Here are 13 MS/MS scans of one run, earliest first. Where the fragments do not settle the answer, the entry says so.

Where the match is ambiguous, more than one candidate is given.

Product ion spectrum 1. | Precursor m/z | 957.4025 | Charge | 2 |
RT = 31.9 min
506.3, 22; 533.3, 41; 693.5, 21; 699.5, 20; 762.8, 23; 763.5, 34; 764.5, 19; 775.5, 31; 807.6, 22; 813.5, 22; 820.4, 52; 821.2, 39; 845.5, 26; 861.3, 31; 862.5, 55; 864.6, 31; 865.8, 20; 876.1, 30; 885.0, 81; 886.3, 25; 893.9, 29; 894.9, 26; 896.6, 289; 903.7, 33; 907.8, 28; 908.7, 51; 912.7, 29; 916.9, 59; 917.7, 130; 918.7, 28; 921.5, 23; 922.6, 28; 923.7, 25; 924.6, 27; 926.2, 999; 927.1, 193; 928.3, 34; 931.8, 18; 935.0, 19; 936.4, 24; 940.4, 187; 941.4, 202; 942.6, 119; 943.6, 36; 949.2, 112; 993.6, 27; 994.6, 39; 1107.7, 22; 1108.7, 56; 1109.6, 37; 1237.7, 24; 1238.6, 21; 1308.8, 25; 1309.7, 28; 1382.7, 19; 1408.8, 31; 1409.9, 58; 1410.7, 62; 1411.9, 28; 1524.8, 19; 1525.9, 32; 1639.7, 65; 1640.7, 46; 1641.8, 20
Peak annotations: y4 = 533.3; y6 = 763.5; y7 = 864.6; y8 = 993.6; y9 = 1108.7; y10 = 1237.7; y11 = 1308.8; y12 = 1409.9; y13 = 1524.8; b8 = 921.5; y6 13C = 764.5; y7 13C = 865.8; y9 13C = 1109.6; y10 13C = 1238.6; y12 13C = 1410.7
ID: M[Oxidation]QNDTAEN[Deamidated]ETTEKEEK, fair, 65% or another sequence or form, speculative, 35%

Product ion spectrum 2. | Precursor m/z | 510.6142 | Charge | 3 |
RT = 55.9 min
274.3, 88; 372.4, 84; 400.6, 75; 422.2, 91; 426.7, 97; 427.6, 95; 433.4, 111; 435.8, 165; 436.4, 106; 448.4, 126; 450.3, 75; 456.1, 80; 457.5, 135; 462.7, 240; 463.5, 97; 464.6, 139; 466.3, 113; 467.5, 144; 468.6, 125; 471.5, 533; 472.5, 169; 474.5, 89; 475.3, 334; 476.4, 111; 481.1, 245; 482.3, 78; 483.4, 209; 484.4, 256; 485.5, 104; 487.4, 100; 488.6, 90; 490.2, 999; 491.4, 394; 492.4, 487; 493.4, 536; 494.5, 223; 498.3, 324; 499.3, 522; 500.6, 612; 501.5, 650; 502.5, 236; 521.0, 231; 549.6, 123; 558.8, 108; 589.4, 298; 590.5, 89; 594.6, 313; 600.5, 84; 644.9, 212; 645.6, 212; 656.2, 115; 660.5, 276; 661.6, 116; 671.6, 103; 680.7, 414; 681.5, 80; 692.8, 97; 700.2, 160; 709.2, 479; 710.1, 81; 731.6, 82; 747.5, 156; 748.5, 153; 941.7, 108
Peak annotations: y4 = 433.4; y5 = 490.2; y6 = 589.4; y7 = 660.5; y8 = 731.6; y12++ = 594.6; y13++ = 644.9; y14++ = 680.7; y15++ = 709.2; b6 = 600.5; b8++ = 400.6; b9++ = 435.8; b10 = 941.7; b10++ = 471.5; b11++ = 521.0; b12++ = 549.6; b15++ = 692.8; y5 13C = 491.4; y6 13C = 590.5; y7 13C = 661.6
ID: LGATAE[Carbamidomethyl]KAAAVGTANK, tentative, 60% or LGATAEK[Carbamidomethyl]AAAVGTANK, speculative, 10% or another sequence or form, speculative, 30%

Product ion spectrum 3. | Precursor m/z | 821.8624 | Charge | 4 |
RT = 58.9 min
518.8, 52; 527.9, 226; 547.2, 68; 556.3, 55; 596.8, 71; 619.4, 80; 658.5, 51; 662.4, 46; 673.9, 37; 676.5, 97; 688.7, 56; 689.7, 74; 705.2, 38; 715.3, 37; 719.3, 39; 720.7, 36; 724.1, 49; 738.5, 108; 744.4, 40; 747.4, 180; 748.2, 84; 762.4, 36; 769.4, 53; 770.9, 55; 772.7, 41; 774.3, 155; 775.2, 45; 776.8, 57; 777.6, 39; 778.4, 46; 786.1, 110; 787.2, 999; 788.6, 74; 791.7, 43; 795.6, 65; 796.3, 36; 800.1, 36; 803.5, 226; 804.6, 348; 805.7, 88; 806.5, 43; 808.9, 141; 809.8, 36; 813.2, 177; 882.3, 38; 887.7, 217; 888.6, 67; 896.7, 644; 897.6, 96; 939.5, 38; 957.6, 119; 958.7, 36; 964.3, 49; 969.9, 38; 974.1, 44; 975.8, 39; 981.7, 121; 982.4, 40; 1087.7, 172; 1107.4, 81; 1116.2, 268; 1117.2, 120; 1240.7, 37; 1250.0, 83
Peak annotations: y6 = 619.4; y8 = 787.2; y10 = 957.6; y11++ = 527.9; y16++ = 747.4; b20++ = 896.7; b28++ = 1250.0; y8-H2O = 769.4; y10-H2O = 939.5; b20-H2O++ = 887.7; b22++ or y21-H2O++ = 981.7; b24++ or y23-H2O++ = 1087.7; b25-H2O++ or b25-NH3++ = 1107.4; b25++ or y24-H2O++ = 1116.2; y10 13C = 958.7
ID: GPAGP[Oxidation]P[Oxidation]GGP[Oxidation]GDKGDPGEDGQP[Oxidation]GPDGPP[Oxidation]GPAGTTGQR, speculative, 10% or GP[Oxidation]AGPP[Oxidation]GGP[Oxidation]GDKGDPGEDGQP[Oxidation]GPDGPP[Oxidation]GPAGTTGQR, speculative, 10% or GPAGP[Oxidation]PGGP[Oxidation]GDKGDP[Oxidation]GEDGQP[Oxidation]GPDGPP[Oxidation]GPAGTTGQR, speculative, 10% or GP[Oxidation]AGPPGGP[Oxidation]GDKGDP[Oxidation]GEDGQP[Oxidation]GPDGPP[Oxidation]GPAGTTGQR, speculative, 10% or another sequence or form, tentative, 60%

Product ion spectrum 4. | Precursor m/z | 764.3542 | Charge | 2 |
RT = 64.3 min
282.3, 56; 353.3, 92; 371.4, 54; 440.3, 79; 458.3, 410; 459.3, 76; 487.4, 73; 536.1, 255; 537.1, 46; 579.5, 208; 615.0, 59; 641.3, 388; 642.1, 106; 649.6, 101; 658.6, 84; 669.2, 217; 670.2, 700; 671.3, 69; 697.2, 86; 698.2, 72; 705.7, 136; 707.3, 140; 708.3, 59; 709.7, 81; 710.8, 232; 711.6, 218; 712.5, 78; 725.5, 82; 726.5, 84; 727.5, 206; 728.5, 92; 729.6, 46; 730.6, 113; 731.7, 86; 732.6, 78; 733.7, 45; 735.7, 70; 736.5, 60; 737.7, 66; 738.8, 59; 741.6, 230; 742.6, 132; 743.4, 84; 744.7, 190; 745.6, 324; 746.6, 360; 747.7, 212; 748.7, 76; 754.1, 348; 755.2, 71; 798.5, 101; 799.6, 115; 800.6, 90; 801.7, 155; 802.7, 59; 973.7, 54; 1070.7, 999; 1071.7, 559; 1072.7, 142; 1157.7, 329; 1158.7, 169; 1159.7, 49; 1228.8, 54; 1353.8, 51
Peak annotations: y6 = 730.6; y7 = 801.7; y9 = 973.7; y10 = 1070.7; y10++ = 536.1; y11 = 1157.7; y11++ = 579.5; y12 = 1228.8; y12++ = 615.0; y13++ = 658.6; y14++ = 707.3; b4 = 371.4; b5 = 458.3; b8 = 727.5; b9 = 798.5; b14 = 1353.8; y13-H2O++ = 649.6; b3-H2O = 282.3; b4-H2O = 353.3; b5-H2O = 440.3; b5 13C = 459.3; b8 13C = 728.5; y7 13C = 802.7; y10 13C = 1071.7; y11 13C = 1158.7
ID: DPSASPGDAGE[Carbamidomethyl]QAIR, fair, 70% or another sequence or form, speculative, 30%

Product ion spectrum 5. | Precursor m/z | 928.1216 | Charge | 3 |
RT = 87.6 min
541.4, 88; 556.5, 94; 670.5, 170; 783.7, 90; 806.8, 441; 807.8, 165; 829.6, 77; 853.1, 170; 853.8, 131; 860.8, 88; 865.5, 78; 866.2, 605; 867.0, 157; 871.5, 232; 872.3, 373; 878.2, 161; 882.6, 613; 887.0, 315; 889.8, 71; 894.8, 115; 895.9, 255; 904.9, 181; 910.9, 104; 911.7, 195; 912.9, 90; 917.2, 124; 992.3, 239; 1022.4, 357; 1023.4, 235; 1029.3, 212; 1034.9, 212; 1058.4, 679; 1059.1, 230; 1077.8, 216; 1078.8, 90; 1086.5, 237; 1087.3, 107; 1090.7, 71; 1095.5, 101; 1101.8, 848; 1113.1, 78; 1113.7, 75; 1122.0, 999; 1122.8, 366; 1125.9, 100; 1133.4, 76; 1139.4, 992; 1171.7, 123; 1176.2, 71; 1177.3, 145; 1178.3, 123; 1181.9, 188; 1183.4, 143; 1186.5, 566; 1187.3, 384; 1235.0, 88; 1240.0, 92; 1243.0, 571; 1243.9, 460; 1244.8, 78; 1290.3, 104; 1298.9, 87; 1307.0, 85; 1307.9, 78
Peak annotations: y6 = 670.5; y10++ = 556.5; y14++ = 806.8; y17++ = 1022.4; y18++ = 1086.5; y19++ = 1122.0; y20++ = 1186.5; y21++ = 1243.0; y22++ = 1307.0; b5 = 541.4; b10 = 1171.7; b15++ = 887.0; b19++ = 1125.9; b20++ = 1183.4; b21++ = 1240.0; b22++ = 1290.3; y15++ or b15-H2O++ = 878.2
ID: VAQLEAQC[Carbamidomethyl]QE[Methyl]PC[Carbamidomethyl]KDTVQIHDITGK, good, 85% or another sequence or form, speculative, 15%

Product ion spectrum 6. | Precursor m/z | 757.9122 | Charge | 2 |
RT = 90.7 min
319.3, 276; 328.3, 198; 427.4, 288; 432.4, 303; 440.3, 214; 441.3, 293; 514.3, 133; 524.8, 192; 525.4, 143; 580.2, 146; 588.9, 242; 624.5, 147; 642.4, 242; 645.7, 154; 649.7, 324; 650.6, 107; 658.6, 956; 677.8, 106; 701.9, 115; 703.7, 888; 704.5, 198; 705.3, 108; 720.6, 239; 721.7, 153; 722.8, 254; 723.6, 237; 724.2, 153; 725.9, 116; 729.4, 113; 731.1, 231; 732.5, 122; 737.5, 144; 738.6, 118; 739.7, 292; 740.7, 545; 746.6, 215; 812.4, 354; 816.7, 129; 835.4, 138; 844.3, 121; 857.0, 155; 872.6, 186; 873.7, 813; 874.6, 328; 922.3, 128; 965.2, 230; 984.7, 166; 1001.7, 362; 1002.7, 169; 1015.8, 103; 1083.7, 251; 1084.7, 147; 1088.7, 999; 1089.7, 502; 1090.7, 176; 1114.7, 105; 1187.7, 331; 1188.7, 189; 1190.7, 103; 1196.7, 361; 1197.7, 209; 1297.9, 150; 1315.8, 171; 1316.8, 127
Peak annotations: y3 = 319.3; y4 = 432.4; y6 = 703.7; y7 = 816.7; y8 = 873.7; y9 = 1001.7; y10 = 1088.7; y11 = 1187.7; y12 = 1315.8; y12++ = 658.6; y13++ = 722.8; b3 = 328.3; b4 = 427.4; b5 = 514.3; b6 = 642.4; b8 = 812.4; b10 = 1083.7; b11 = 1196.7; b6-H2O = 624.5; b9 or y9-NH3 = 984.7; b12 or y12-H2O = 1297.9; y6 13C = 704.5; y8 13C = 874.6; y9 13C = 1002.7; b10 13C = 1084.7; y10 13C = 1089.7; y11 13C = 1188.7; b11 13C = 1197.7; y12 13C = 1316.8
ID: AQQVSQGLD[Carbamidomethyl]VLTAK, fair, 75% or another sequence or form, speculative, 25%

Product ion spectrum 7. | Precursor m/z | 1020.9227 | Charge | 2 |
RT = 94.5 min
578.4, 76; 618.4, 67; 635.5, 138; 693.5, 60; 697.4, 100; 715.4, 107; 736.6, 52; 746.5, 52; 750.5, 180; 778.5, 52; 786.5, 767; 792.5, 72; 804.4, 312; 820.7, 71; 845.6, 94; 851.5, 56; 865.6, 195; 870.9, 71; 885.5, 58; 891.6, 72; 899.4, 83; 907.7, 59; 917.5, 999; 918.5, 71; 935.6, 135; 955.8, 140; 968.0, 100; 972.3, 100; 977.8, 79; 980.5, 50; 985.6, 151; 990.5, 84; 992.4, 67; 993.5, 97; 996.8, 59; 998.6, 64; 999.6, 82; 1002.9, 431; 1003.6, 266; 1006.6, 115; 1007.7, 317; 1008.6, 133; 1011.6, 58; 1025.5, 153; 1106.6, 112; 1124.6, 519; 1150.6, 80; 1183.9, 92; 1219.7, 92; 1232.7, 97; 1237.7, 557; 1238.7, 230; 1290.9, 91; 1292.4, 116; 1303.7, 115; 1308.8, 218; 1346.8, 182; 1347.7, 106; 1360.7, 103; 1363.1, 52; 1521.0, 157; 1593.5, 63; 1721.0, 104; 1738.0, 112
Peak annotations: nothing assigned
ID: no confident match

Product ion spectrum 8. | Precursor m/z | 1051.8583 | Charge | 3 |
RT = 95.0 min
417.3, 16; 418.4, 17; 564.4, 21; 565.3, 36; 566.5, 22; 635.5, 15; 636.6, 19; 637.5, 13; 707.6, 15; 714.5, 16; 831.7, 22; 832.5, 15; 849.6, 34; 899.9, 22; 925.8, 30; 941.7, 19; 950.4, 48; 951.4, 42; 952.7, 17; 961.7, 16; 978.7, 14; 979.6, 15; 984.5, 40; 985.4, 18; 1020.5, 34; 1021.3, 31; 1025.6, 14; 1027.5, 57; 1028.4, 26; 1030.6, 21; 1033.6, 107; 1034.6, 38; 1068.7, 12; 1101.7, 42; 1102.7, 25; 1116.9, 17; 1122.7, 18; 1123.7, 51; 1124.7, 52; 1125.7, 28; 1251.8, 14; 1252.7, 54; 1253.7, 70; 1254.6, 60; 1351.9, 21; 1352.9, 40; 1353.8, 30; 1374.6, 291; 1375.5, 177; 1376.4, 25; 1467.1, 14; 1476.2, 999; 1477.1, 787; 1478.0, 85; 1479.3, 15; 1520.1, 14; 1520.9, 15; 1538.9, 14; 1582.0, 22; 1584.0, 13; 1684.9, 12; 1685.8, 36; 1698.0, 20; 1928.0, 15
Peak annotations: y15 = 1684.9; y18++ = 984.5
ID: THSPSSKDEQSIGLKDSLLAHSSDPVEMR via the M+2 peak, tentative, 60% or another sequence or form, tentative, 40%

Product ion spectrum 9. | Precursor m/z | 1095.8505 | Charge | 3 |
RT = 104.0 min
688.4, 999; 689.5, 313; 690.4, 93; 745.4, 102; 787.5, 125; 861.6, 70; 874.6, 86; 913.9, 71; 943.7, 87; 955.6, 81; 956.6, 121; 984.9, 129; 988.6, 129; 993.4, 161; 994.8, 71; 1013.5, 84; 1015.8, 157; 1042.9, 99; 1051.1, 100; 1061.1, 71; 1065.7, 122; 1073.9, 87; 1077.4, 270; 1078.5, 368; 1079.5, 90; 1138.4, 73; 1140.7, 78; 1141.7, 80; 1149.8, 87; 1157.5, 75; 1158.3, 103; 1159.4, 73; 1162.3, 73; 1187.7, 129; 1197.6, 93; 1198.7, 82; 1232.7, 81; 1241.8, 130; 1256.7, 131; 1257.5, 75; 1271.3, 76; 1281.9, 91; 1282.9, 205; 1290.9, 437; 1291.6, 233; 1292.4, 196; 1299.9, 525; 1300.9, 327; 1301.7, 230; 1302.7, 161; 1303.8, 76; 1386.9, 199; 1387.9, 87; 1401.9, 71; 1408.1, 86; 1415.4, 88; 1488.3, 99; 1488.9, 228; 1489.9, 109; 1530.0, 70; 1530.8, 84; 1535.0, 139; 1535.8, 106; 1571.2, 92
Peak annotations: y6 = 688.4; y7 = 787.5; y8 = 874.6; y9 = 988.6; y11 = 1187.7; y12 = 1301.7; y18++ = 1015.8; y25++ = 1386.9; b11 = 1256.7; b16++ = 943.7; b17++ = 993.4; b20++ = 1149.8; b23++ = 1299.9; b27++ = 1535.0; b23-H2O++ = 1290.9; y6 13C = 689.5; b11 13C = 1257.5; y12 13C = 1302.7
ID: QKQEEESLGQVTD[Carbamidomethyl]QVEVNAQNSVPDEEAK, speculative, 20% or QKQEEESLGQVTDQVE[Carbamidomethyl]VNAQNSVPDEEAK, speculative, 15% or another sequence or form, fair, 65%

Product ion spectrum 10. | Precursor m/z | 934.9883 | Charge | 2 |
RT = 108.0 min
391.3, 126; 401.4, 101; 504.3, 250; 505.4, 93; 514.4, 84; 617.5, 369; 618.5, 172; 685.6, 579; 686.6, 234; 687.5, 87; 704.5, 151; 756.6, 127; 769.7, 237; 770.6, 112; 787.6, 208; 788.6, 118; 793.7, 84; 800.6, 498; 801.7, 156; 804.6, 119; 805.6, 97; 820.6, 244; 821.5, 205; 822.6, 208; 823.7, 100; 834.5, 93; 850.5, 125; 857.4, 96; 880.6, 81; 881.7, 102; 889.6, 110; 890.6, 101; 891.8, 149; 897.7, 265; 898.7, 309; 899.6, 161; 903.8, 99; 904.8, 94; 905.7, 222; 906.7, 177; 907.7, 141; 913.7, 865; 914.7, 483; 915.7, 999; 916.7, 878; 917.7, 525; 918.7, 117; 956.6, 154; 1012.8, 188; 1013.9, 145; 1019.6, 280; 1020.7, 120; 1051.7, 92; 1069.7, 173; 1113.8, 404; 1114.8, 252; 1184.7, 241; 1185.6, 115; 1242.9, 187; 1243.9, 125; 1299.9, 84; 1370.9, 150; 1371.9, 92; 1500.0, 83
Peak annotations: y3 = 401.4; y4 = 514.4; y6 = 685.6; y7 = 800.6; y8 = 913.7; y9 = 1012.8; y10 = 1113.8; y11 = 1242.9; y12 = 1370.9; y15++ = 891.8; b6 = 756.6; b7 = 857.4; b8 = 956.6; b9 = 1069.7; b10 = 1184.7; b9-H2O = 1051.7; y6 13C = 686.6; y7 13C = 801.7; y8 13C = 914.7; y9 13C = 1013.9; y10 13C = 1114.8; b10 13C = 1185.6; y11 13C = 1243.9; y12 13C = 1371.9
ID: SPE[Carbamidomethyl]QQETVLDGNLIIR, fair, 65% or SPEQQE[Carbamidomethyl]TVLDGNLIIR, speculative, 5% or another sequence or form, speculative, 30%

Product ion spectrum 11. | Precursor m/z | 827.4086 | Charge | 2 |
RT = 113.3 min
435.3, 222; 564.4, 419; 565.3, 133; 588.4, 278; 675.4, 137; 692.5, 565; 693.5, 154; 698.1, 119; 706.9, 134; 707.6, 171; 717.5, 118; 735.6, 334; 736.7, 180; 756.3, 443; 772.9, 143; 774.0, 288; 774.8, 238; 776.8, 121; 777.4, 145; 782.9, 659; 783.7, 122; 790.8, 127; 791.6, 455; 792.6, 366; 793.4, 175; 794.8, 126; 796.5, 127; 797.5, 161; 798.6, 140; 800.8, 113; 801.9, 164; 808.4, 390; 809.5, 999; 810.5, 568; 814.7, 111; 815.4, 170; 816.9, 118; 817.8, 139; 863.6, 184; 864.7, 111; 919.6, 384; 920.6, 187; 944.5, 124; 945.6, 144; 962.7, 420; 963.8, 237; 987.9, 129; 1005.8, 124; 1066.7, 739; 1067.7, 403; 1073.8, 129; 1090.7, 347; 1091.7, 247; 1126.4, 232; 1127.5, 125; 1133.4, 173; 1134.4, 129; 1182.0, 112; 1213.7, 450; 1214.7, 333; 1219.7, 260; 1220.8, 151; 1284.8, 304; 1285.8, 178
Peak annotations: y3 = 435.3; y4 = 564.4; y5 = 692.5; y6 = 791.6; y7 = 919.6; y8 = 1066.7; y9 = 1213.7; y10 = 1284.8; b6 = 588.4; b7 = 735.6; b8 = 863.6; b9 = 962.7; b10 = 1090.7; b11 = 1219.7; y5-NH3 = 675.4; b7-H2O = 717.5; b9-NH3 = 945.6; b10-NH3 = 1073.8; y4 13C = 565.3; y5 13C = 693.5; b7 13C = 736.7; b8 13C = 864.7; y7 13C = 920.6; b9 13C = 963.8; y8 13C = 1067.7; b10 13C = 1091.7; y9 13C = 1214.7; b11 13C = 1220.8; y10 13C = 1285.8
ID: AGLQAFFQVQEC[Propionamide]NK, fair, 70% or another sequence or form, speculative, 30%

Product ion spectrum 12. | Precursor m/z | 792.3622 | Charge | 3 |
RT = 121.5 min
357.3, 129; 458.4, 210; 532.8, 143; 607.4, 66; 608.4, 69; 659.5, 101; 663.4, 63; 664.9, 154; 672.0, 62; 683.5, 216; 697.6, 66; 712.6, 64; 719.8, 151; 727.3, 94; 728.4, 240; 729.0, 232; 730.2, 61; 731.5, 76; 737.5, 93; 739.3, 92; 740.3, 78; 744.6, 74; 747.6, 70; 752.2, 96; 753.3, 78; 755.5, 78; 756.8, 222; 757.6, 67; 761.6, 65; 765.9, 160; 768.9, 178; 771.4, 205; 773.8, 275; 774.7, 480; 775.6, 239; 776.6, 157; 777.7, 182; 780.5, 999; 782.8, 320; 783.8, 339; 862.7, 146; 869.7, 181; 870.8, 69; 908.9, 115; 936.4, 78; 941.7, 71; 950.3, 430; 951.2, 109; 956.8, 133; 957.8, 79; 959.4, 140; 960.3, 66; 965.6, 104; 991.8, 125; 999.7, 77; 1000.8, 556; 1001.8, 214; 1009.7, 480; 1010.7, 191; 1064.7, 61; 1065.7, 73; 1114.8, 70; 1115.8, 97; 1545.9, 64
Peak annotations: y3 = 357.3; y4 = 458.4; y8 = 862.7; y9 = 1009.7; y17++ = 950.3; b5 = 607.4; b8 = 965.6; b9 = 1064.7; b12++ = 683.5; b13++ = 756.8; y9-H2O = 991.8; b18-H2O++ = 1000.8; y9 13C = 1010.7
ID: M[Oxidation]QEAMTQEVSDVFSDTTTPIK via the M+1 peak, tentative, 40% or M[Oxidation]QEAMTQ[Deamidated]EVSDVFSDTTTPIK, speculative, 15% or M[Oxidation]Q[Deamidated]EAMTQEVSDVFSDTTTPIK, speculative, 10% or MQEAM[Oxidation]TQ[Deamidated]EVSDVFSDTTTPIK, speculative, 5% or another sequence or form, speculative, 30%

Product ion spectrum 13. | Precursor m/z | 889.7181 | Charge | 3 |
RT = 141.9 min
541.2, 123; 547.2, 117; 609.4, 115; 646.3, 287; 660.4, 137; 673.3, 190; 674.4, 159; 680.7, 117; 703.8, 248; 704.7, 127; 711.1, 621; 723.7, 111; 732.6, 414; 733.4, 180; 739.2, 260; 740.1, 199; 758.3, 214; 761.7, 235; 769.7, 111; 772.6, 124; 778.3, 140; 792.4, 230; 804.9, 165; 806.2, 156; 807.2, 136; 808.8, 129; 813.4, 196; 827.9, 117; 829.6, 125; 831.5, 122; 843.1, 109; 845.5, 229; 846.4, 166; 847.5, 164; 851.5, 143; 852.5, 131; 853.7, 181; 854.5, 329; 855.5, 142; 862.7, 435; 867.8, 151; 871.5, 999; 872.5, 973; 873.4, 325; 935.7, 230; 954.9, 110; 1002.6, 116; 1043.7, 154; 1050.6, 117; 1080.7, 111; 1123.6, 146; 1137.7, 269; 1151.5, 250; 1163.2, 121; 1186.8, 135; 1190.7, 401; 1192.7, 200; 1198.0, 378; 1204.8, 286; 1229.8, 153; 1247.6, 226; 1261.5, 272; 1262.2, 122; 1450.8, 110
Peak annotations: nothing assigned
ID: unknown

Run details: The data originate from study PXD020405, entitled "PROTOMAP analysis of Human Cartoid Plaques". Biological source: Homo sapiens. Sample details: material: carotid atherosclerotic plaque tissue; clinical group: carotid atherosclerosis; method: SDS-PAGE in-gel tryptic digest, label-free LC-MS/MS; fraction: gel band 4. The protease used was trypsin. The peptide ions were fragmented by CID. The fragment scans are low resolution (about ±0.5 m/z).